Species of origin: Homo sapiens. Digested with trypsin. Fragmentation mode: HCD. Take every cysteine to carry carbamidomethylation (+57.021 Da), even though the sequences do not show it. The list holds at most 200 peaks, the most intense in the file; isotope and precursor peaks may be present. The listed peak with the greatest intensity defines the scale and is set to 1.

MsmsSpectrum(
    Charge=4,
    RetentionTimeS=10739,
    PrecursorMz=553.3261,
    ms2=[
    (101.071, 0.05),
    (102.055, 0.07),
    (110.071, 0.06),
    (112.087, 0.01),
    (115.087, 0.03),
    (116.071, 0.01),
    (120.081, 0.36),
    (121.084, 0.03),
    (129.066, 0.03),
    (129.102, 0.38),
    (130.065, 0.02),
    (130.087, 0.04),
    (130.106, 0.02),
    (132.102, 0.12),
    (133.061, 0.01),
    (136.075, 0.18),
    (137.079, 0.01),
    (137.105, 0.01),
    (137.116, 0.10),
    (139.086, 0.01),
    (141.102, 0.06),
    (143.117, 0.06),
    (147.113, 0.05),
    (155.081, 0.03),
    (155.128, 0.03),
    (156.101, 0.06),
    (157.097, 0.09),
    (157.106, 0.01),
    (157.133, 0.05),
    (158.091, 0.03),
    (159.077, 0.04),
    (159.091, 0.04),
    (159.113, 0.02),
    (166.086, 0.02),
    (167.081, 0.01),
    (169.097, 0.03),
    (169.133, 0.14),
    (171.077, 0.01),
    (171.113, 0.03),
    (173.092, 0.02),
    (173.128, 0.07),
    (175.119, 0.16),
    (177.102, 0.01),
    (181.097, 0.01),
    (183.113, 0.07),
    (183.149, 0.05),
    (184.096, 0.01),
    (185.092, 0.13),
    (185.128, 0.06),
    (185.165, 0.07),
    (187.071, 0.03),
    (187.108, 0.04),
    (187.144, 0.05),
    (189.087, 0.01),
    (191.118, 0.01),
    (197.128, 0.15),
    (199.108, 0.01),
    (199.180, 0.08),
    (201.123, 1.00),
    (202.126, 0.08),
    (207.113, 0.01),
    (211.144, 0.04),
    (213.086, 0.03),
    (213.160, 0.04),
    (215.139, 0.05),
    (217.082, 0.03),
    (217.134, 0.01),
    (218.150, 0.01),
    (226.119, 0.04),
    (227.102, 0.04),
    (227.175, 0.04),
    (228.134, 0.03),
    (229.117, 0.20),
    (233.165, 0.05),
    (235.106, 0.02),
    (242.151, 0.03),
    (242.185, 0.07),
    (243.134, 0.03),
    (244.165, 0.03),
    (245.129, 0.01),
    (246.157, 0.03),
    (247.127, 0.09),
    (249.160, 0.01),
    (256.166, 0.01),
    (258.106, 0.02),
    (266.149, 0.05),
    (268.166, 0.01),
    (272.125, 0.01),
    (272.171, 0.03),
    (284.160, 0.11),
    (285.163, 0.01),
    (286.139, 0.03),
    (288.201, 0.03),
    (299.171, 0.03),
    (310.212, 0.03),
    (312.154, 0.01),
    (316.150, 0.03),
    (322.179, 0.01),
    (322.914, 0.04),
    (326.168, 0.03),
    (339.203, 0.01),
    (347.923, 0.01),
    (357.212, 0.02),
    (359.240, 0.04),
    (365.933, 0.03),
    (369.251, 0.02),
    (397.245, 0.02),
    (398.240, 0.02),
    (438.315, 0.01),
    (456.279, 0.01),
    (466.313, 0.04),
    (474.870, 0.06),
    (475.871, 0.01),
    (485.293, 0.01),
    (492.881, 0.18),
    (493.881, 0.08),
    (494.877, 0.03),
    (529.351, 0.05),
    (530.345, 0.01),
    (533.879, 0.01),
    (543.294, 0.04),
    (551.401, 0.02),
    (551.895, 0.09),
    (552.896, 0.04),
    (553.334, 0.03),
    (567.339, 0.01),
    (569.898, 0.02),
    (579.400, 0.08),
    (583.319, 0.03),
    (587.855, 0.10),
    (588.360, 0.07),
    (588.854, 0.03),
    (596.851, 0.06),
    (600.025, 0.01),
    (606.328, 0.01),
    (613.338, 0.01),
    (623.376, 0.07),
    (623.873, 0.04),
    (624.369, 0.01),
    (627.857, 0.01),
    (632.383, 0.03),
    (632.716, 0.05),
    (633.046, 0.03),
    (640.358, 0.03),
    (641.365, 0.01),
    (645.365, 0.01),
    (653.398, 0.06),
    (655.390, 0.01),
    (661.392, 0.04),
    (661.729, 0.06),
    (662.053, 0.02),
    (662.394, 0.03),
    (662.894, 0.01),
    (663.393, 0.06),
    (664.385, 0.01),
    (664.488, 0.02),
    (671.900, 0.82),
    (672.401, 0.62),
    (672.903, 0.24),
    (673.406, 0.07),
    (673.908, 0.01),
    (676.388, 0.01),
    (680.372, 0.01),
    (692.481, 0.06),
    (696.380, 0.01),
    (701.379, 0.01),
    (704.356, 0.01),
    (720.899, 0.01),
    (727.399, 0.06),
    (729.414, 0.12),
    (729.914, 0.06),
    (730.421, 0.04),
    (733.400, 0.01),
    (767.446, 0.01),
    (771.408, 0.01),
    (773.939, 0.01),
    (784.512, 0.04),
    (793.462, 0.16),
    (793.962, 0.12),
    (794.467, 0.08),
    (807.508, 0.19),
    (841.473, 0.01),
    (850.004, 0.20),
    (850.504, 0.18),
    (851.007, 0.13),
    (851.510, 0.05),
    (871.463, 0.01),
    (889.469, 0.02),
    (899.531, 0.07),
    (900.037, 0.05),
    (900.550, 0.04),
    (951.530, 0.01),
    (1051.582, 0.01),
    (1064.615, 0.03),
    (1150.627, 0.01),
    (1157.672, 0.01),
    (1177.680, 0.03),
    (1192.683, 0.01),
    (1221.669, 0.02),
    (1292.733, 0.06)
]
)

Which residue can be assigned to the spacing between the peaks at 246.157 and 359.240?
A gap of 113.083 fits leucine or isoleucine (L/I), residue mass 113.084.

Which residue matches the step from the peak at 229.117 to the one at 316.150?
Difference 87.033, in line with serine (S) (residue mass 87.032).

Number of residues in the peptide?
A total of 21 residues.

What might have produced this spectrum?
* DISPVLKDPASFRAAIGLLAR [near certain]

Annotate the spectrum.
  175.119 y1
  246.157 y2
  359.240 y3
  529.351 y5
  784.512 y8
  587.855 y11++
  623.376 y12++
  671.900 y13++
  729.414 y14++
  793.462 y15++
  850.004 y16++
  899.531 y17++
  600.025 y17+++
  632.383 y18+++
  661.392 y19+++
  229.117 b2
  316.150 b3
  841.473 b16++
  158.091 y1-NH3
  1157.672 y11-NH3
  663.393 y13-NH3++
  720.899 y14-NH3++
  201.123 a2
  141.102 int. PA-CO
  143.117 int. IG-CO
  157.097 int. SP-CO
  157.133 int. AI-CO
  159.077 int. AS
  167.081 int. SP-H2O
  169.097 int. PA
  169.133 int. PV-CO
  171.113 int. IG
  185.092 int. SP
  185.128 int. AI
  185.165 int. VL-CO
  197.128 int. PV
  199.180 int. LL-CO
  207.113 int. SF-CO
  213.086 int. DP
  213.160 int. VL
  227.175 int. LL
  235.106 int. SF
  242.151 int. AIG
  242.185 int. LK
  256.166 int. AAI
  266.149 int. SPV-H2O
  284.160 int. SPV
  310.212 int. PVL
  357.212 int. LKD
  397.245 int. ISPV
  456.279 int. VLKD
  553.334 int. PVLKD
  112.087 immonium R-NH3
  120.081 immonium F
  121.084 immonium F isotope
  202.126 a2 isotope
  285.163 int. SPV isotope
  588.360 y11++ isotope
  623.873 y12++ isotope
  624.369 y12++ 2nd isotope
  632.716 y18+++ isotope
  633.046 y18+++ 2nd isotope
  661.729 y19+++ isotope
  672.401 y13++ isotope
  672.903 y13++ 2nd isotope
  673.406 y13++ 3rd isotope
  729.914 y14++ isotope
  730.421 y14++ 2nd isotope
  793.962 y15++ isotope
  794.467 y15++ 2nd isotope
  850.504 y16++ isotope
  851.007 y16++ 2nd isotope
  851.510 y16++ 3rd isotope
  900.037 y17++ isotope

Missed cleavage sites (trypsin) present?
missed=2; after K7 and R13.

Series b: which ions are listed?
b2, b3 and b16.

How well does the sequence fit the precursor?
Calc. m/z 553.3218, error +7.7 ppm.